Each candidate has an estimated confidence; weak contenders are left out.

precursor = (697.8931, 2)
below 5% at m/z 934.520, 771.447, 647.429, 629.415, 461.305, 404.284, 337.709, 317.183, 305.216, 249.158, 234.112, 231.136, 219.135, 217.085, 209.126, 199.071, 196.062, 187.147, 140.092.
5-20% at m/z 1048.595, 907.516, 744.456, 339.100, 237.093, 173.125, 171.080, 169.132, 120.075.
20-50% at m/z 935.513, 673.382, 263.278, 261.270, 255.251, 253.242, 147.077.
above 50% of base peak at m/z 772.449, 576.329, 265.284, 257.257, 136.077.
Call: (+304.21)-VGDPVYLLSQ
Assignment confidence: 99%
Mass error: -4.4 ppm; Bond coverage: 8 of 9; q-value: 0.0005; Measured neutral mass: 1393.772 Da; Order taken from the database: L8-S9
Identified fragments:
136.077  imm(Y)
147.077  y1
305.216  tag ion
404.284  b1
461.305  b2
576.329  b3
673.382  b4
744.456  a5
772.449  b5
907.516  a6
935.513  b6
1048.595  b7

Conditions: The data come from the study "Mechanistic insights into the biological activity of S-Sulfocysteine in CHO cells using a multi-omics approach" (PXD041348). In terms of species, the sample is from Cricetulus griseus. The sample: run type: fraction series; strain: CHO-K1 GS; material: cells; extract: tryptic peptides, high pH reversed-phase fraction; fraction: fraction 3. enzyme=trypsin. The mass spectrometer was timsTOF Pro.